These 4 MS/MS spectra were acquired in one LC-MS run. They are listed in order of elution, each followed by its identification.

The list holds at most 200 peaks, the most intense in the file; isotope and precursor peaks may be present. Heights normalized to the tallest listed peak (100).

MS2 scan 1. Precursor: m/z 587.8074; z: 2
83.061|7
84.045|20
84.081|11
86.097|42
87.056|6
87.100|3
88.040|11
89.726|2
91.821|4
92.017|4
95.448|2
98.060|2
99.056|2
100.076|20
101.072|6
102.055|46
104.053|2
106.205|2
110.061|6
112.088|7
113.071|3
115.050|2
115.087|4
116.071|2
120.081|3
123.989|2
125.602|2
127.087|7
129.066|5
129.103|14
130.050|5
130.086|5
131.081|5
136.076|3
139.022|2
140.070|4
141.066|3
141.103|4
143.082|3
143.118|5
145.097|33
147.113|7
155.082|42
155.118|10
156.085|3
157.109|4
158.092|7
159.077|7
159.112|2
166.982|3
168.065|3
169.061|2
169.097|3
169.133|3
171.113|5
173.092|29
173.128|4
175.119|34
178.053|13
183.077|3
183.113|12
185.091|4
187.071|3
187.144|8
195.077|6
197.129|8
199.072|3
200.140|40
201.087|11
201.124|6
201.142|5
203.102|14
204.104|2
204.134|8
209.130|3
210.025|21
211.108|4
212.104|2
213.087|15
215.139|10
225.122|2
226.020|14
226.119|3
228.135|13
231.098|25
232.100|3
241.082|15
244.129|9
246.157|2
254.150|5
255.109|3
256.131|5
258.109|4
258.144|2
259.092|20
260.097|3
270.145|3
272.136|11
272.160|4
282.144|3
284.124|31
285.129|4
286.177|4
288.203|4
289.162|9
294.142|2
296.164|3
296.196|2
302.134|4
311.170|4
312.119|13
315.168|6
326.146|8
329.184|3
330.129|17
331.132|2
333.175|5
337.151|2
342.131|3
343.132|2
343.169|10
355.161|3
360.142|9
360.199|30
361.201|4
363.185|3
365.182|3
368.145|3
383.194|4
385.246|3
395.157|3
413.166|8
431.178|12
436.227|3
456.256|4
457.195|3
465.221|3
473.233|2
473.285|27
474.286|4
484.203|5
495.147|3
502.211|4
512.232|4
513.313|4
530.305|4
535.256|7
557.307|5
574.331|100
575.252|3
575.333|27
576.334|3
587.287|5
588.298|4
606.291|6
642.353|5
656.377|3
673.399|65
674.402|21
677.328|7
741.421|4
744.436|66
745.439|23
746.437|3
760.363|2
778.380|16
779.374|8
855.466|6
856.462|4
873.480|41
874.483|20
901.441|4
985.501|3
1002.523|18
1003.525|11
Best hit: ATEEAVTLANR
Assignment confidence: 99%
Error: +1.1 ppm | Protein: Chromosome-partitioning protein parB (parB, I7GC04) | Observed mass: 1173.600 Da
Peak annotations:
| m/z | ion |
|---|---|
| 175.119 | y1 |
| 289.162 | y2 |
| 360.199 | y3 |
| 473.285 | y4 |
| 574.331 | y5 |
| 673.399 | y6 |
| 744.436 | y7 |
| 873.480 | y8 |
| 1002.523 | y9 |
| 173.092 | b2 |
| 302.134 | b3 |
| 431.178 | b4 |
| 502.211 | b5 |
| 157.109 | y1-H2O |
| 158.092 | y1-NH3 |
| 272.136 | y2-NH3 |
| 343.169 | y3-NH3 |
| 456.256 | y4-NH3 |
| 557.307 | y5-NH3 |
| 656.377 | y6-NH3 |
| 855.466 | y8-H2O |
| 985.501 | y9-NH3 |
| 155.082 | b2-H2O |
| 284.124 | b3-H2O |
| 413.166 | b4-H2O |
| 484.203 | b5-H2O |
| 145.097 | a2 |
| 143.118 | int AV-CO |
| 171.113 | int AV |
| 173.128 | int VT-CO |
| 183.077 | int EA-H2O |
| 183.113 | int VT-H2O |
| 187.144 | int TL-CO |
| 197.129 | int TL-H2O |
| 201.087 | int EA |
| 201.124 | int VT |
| 203.102 | int TE-CO |
| 213.087 | int TE-H2O |
| 215.139 | int TL |
| 231.098 | int TE |
| 241.082 | int EE-H2O |
| 254.150 | int AVT-H2O |
| 259.092 | int EE |
| 272.160 | int AVT |
| 286.177 | int TLA |
| 312.119 | int EEA-H2O |
| 330.129 | int EEA |
| 342.131 | int TEE-H2O |
| 360.142 | int TEE |
| 385.246 | int AVTL |
| 84.045 | imm E-H2O |
| 86.097 | imm L/I |
| 87.056 | imm N |
| 102.055 | imm E |
| 112.088 | imm R-NH3 |
| 87.100 | imm L/I M+1 |
| 156.085 | b2-H2O M+1 |
| 204.104 | int TE-CO M+1 |
| 232.100 | int TE M+1 |
| 260.097 | int EE M+1 |
| 285.129 | b3-H2O M+1 |
| 331.132 | int EEA M+1 |
| 361.201 | y3 M+1 |
| 474.286 | y4 M+1 |
| 575.333 | y5 M+1 |
| 576.334 | y5 M+2 |
| 674.402 | y6 M+1 |
| 745.439 | y7 M+1 |
| 746.437 | y7 M+2 |
| 856.462 | y8-H2O M+1 |
| 874.483 | y8 M+1 |
| 1003.525 | y9 M+1 |

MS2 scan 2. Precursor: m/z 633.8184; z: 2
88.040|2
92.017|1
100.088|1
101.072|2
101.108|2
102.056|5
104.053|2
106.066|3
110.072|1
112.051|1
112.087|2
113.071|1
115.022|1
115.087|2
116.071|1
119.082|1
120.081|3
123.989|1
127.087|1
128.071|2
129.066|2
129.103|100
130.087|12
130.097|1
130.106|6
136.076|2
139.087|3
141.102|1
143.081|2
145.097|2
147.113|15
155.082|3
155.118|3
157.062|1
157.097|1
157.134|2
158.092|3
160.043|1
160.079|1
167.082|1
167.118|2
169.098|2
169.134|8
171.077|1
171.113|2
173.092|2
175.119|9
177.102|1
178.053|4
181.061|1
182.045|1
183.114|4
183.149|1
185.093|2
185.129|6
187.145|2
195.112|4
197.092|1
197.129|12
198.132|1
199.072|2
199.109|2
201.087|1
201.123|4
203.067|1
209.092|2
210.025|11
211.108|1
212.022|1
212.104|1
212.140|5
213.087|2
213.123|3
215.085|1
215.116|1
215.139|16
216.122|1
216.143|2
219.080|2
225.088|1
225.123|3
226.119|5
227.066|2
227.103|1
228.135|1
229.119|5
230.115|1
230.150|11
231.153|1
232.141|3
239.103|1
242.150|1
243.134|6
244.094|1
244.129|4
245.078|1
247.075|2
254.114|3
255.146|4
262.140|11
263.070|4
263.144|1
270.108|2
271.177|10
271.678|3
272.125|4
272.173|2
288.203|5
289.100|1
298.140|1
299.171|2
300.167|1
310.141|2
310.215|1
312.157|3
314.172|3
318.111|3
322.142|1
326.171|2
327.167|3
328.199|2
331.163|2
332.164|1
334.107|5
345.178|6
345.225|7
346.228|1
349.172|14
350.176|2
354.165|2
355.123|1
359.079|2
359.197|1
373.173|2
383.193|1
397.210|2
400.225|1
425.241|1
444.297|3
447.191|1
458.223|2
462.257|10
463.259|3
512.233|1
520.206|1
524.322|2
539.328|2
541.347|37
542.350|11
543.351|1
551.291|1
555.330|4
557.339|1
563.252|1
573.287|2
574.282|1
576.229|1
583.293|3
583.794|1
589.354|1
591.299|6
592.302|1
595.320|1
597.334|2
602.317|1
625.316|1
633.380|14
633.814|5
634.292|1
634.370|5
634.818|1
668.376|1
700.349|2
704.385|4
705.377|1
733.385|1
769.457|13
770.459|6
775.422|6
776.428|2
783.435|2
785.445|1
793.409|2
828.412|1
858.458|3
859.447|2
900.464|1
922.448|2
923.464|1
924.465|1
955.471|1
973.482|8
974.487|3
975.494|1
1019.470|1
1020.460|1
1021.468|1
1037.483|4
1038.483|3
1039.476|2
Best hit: TKDM[+15.9949]ALELSDK
Assignment confidence: 99%
Error: +3.9 ppm | Protein: ATP-dependent Clp protease ATP-binding subunit ClpC1 (clpC1, A0R574) | Observed mass: 1265.622 Da
Peak annotations:
| m/z | ion |
|---|---|
| 147.113 | y1 |
| 262.140 | y2 |
| 349.172 | y3 |
| 462.257 | y4 |
| 591.299 | y5 |
| 704.385 | y6 |
| 775.422 | y7 |
| 922.448 | y8 |
| 1037.483 | y9 |
| 583.293 | y10 2+ |
| 230.150 | b2 |
| 345.178 | b3 |
| 563.252 | b5 |
| 129.103 | y1-H2O |
| 130.087 | y1-NH3 |
| 244.129 | y2-H2O |
| 331.163 | y3-H2O |
| 573.287 | y5-H2O |
| 858.458 | y8-CH4SO |
| 973.482 | y9-CH4SO |
| 1019.470 | y9-H2O |
| 1020.460 | y9-NH3 |
| 551.291 | y10-CH4SO 2+ |
| 212.140 | b2-H2O |
| 213.123 | b2-NH3 |
| 327.167 | b3-H2O |
| 633.814 | precursor 2+ |
| 314.172 | int ALE |
| 332.164 | int M[+15.9949]AL |
| 334.107 | int DM[+15.9949]A |
| 447.191 | int DM[+15.9949]AL |
| 88.040 | imm D |
| 101.108 | imm K |
| 102.056 | imm E |
| 104.053 | imm M |
| 130.106 | y1-H2O M+1 |
| 231.153 | b2 M+1 |
| 263.144 | y2 M+1 |
| 350.176 | y3 M+1 |
| 463.259 | y4 M+1 |
| 583.794 | y10 2+ M+1 |
| 592.302 | y5 M+1 |
| 776.428 | y7 M+1 |
| 974.487 | y9-CH4SO M+1 |
| 975.494 | y9-CH4SO M+2 |
| 1021.468 | y9-NH3 M+1 |
| 1038.483 | y9 M+1 |

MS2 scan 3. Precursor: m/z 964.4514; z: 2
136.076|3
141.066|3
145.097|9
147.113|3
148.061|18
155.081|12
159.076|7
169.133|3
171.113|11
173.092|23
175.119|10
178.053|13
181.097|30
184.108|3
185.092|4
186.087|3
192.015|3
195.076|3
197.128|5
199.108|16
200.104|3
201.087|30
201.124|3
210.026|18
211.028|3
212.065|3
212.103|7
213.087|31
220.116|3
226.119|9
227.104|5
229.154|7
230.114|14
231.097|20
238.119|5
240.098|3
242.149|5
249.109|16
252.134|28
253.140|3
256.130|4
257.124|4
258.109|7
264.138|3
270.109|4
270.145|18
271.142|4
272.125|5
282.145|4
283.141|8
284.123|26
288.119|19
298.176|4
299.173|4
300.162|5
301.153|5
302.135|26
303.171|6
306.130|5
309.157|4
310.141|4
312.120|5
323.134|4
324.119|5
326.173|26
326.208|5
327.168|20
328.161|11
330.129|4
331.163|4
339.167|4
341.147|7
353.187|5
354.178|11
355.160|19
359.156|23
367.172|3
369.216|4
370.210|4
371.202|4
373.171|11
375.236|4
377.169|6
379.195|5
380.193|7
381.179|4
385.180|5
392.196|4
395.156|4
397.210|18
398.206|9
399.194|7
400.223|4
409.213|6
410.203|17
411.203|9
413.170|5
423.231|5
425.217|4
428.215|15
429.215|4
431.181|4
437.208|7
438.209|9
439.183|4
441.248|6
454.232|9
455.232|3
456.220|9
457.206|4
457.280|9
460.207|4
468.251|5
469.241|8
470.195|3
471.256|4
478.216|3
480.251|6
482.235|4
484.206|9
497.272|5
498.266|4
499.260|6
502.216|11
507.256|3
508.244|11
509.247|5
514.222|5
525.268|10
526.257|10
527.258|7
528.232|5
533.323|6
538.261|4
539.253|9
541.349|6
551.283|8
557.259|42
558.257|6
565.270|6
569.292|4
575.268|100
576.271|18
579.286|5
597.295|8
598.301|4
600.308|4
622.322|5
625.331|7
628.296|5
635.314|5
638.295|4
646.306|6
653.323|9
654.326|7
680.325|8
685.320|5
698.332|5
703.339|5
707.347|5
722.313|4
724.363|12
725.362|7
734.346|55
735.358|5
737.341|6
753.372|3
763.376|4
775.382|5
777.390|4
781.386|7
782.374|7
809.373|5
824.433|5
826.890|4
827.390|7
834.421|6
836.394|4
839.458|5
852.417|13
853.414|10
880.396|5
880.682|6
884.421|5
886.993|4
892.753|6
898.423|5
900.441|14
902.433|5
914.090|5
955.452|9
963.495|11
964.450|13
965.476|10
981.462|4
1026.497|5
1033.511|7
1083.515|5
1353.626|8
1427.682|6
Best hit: AETAEPDLAGAGAAGAPTAGTE
Assignment confidence: 99%
Error: +3.9 ppm | Protein: ATP-dependent Clp protease ATP-binding subunit ClpC1 (clpC1, A0R574) | Observed mass: 1926.888 Da
Peak annotations:
| m/z | ion |
|---|---|
| 148.061 | y1 |
| 249.109 | y2 |
| 306.130 | y3 |
| 377.169 | y4 |
| 478.216 | y5 |
| 575.268 | y6 |
| 646.306 | y7 |
| 902.433 | y11 |
| 201.087 | b2 |
| 302.135 | b3 |
| 373.171 | b4 |
| 502.216 | b5 |
| 898.423 | b9 |
| 1353.626 | b16 |
| 231.097 | y2-H2O |
| 288.119 | y3-H2O |
| 359.156 | y4-H2O |
| 460.207 | y5-H2O |
| 557.259 | y6-H2O |
| 628.296 | y7-H2O |
| 685.320 | y8-H2O |
| 884.421 | y11-H2O |
| 284.123 | b3-H2O |
| 355.160 | b4-H2O |
| 484.206 | b5-H2O |
| 809.373 | b8-H2O |
| 880.396 | b9-H2O |
| 173.092 | a2 |
| 964.450 | precursor 2+ |
| 186.087 | int GAG |
| 200.104 | int AGA |
| 212.103 | int TAG-H2O |
| 226.119 | int GAP |
| 230.114 | int TAG |
| 242.149 | int LAG |
| 252.134 | int APT-H2O |
| 257.124 | int AGAG |
| 270.145 | int APT |
| 271.142 | int AGAA |
| 326.173 | int PDL |
| 327.168 | int GAPT |
| 331.163 | int TAGT |
| 397.210 | int PDLA |
| 413.170 | int AEPD |
| 428.215 | int PTAGT |
| 431.181 | int ETAE |
| 454.232 | int PDLAG |
| 525.268 | int PDLAGA |
| 253.140 | int APT-H2O M+1 |
| 429.215 | int PTAGT M+1 |
| 455.232 | int PDLAG M+1 |
| 558.257 | y6-H2O M+1 |
| 576.271 | y6 M+1 |

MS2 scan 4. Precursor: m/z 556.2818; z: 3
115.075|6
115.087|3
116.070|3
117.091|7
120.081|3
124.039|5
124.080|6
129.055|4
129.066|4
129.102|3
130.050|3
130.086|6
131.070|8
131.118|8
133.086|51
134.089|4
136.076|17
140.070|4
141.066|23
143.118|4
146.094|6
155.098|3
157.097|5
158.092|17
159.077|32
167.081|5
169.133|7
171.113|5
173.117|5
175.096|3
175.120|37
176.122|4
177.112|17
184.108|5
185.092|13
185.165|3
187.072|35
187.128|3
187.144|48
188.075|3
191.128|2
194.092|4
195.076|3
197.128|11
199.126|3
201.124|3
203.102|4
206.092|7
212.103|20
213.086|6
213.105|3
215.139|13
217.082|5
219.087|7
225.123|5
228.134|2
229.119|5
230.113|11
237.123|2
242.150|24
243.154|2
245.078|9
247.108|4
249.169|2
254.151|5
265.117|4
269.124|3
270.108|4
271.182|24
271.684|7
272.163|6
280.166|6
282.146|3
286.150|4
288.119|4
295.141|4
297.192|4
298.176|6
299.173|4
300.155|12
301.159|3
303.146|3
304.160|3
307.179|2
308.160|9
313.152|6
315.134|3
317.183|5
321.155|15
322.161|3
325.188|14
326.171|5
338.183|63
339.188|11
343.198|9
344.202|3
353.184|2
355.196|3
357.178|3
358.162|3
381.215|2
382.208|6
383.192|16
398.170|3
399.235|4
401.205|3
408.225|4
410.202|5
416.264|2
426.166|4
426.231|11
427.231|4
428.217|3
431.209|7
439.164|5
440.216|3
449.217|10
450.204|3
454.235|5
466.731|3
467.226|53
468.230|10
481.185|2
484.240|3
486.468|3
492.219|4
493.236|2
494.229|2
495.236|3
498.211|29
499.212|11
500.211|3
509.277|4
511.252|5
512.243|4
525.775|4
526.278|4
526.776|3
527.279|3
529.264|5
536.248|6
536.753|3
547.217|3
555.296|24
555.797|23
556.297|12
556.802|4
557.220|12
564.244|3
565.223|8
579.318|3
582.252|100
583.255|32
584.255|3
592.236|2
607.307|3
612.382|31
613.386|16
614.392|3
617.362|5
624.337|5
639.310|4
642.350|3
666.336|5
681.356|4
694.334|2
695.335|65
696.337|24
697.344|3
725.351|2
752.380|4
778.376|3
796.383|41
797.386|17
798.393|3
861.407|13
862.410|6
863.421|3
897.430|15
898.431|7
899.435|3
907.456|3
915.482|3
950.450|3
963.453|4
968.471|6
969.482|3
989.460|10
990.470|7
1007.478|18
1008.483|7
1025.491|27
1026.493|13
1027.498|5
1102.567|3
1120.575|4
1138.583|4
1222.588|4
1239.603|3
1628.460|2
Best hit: GELQTIGATTLDEYR
Assignment confidence: 99%
Error: +1.6 ppm | Protein: ATP-dependent Clp protease ATP-binding subunit ClpC1 (clpC1, A0R574) | Observed mass: 1665.824 Da
Peak annotations:
| m/z | ion |
|---|---|
| 175.120 | y1 |
| 338.183 | y2 |
| 467.226 | y3 |
| 582.252 | y4 |
| 695.335 | y5 |
| 796.383 | y6 |
| 897.430 | y7 |
| 449.217 | y7 2+ |
| 968.471 | y8 |
| 1025.491 | y9 |
| 1138.583 | y10 |
| 187.072 | b2 |
| 300.155 | b3 |
| 428.217 | b4 |
| 529.264 | b5 |
| 642.350 | b6 |
| 158.092 | y1-NH3 |
| 321.155 | y2-NH3 |
| 450.204 | y3-NH3 |
| 564.244 | y4-H2O |
| 565.223 | y4-NH3 |
| 778.376 | y6-H2O |
| 440.216 | y7-H2O 2+ |
| 950.450 | y8-H2O |
| 1007.478 | y9-H2O |
| 1120.575 | y10-H2O |
| 1222.588 | y11-NH3 |
| 282.146 | b3-H2O |
| 410.202 | b4-H2O |
| 511.252 | b5-H2O |
| 624.337 | b6-H2O |
| 681.356 | b7-H2O |
| 159.077 | a2 |
| 272.163 | a3 |
| 129.066 | int GA |
| 143.118 | int IG-CO |
| 171.113 | int IG |
| 185.092 | int TT-H2O |
| 187.144 | int TI-CO |
| 197.128 | int TI-H2O |
| 201.124 | int LD-CO |
| 203.102 | int TT |
| 212.103 | int QT-H2O |
| 215.139 | int TI |
| 217.082 | int DE-CO |
| 229.119 | int LD |
| 230.113 | int QT |
| 242.150 | int LQ |
| 245.078 | int DE |
| 325.188 | int LQT-H2O |
| 343.198 | int LQT |
| 358.162 | int LDE |
| 136.076 | imm Y |
| 176.122 | y1 M+1 |
| 188.075 | b2 M+1 |
| 213.105 | int QT-H2O M+1 |
| 243.154 | int LQ M+1 |
| 301.159 | b3 M+1 |
| 322.161 | y2-NH3 M+1 |
| 339.188 | y2 M+1 |
| 344.202 | int LQT M+1 |
| 468.230 | y3 M+1 |
| 583.255 | y4 M+1 |
| 584.255 | y4 M+2 |
| 696.337 | y5 M+1 |
| 697.344 | y5 M+2 |
| 797.386 | y6 M+1 |
| 798.393 | y6 M+2 |
| 898.431 | y7 M+1 |
| 899.435 | y7 M+2 |
| 969.482 | y8 M+1 |
| 1008.483 | y9-H2O M+1 |
| 1026.493 | y9 M+1 |
| 1027.498 | y9 M+2 |

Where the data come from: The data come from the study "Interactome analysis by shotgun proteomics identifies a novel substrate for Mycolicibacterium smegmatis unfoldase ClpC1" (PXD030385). The biological source of the sample is Mycolicibacterium smegmatis MC2 155. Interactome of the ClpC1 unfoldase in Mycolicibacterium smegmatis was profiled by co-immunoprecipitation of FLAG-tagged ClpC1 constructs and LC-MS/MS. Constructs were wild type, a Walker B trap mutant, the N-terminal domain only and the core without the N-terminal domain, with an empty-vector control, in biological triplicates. Sample details: strain: MC2155; treatment: anti-FLAG co-immunoprecipitation. Proteins were subjected to digestion with trypsin. Analysis was carried out on Q Exactive.